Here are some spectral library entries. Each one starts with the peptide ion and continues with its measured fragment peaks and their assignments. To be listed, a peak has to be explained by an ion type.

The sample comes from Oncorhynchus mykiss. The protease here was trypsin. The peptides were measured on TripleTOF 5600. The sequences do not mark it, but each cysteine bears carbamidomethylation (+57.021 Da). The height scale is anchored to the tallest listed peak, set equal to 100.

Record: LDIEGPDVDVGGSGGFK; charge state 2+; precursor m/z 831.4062
229.120	15	b2
342.203	11	b3
408.218	23	y4
495.261	15	y5
587.286	11	y13-H2O++
596.282	11	y13++
609.293	53	y7
708.364	29	y8
823.394	65	y9
922.471	30	y10
1134.542	88	y12
1191.565	100	y13
1320.583	30	y14
How sure: 0.99